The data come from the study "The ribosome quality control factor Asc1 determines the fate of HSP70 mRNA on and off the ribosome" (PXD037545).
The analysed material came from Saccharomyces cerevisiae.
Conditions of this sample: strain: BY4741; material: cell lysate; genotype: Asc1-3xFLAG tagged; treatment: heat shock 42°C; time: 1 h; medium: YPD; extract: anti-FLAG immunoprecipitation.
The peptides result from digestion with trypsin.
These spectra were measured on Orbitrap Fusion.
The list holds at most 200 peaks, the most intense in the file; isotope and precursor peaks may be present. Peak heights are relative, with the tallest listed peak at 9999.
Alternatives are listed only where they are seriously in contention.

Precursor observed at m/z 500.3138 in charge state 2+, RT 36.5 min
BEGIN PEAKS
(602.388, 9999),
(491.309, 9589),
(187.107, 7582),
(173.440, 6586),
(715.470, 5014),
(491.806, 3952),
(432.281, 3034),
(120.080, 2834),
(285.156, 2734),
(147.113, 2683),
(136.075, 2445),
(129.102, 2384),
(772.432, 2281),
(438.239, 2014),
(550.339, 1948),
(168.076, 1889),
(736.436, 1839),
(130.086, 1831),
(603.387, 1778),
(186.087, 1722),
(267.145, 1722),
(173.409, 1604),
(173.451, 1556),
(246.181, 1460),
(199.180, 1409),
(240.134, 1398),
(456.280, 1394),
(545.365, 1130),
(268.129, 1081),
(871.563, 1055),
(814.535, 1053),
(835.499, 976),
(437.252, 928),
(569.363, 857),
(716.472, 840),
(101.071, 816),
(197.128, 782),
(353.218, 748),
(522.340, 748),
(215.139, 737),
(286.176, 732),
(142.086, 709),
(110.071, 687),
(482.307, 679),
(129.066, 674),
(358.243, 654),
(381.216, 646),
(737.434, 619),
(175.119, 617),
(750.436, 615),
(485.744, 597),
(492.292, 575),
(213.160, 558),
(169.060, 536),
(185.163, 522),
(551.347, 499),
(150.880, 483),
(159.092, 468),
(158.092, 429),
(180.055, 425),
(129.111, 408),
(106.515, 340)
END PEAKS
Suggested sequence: QGVLGIK[+58.0055]VK
Conf.: more likely than not
Measured neutral mass: 998.613 Da
Annotated peaks:
147.113 y1
246.181 y2
432.281 y3
545.365 y4
602.388 y5
715.470 y6
358.243 y6^2+
814.535 y7
871.563 y8
186.087 b2
285.156 b3
129.102 y1-H2O
130.086 y1-NH3
168.076 b2-H2O
169.060 b2-NH3
267.145 b3-H2O
268.129 b3-NH3
381.216 b4-NH3
437.252 b5-H2O
438.239 b5-NH3
550.339 b6-H2O
736.436 b7-H2O
835.499 b8-H2O
101.071 a1
158.092 a2
491.309 precursor-H2O^2+
185.163 VL-CO internal
213.160 VL internal
286.176 K[+58.0055]V internal
456.280 GIK[+58.0055]V internal
491.806 precursor-H2O^2+ iso1
551.347 b6-H2O iso1
603.387 y5 iso1
716.472 y6 iso1
737.434 b7-H2O iso1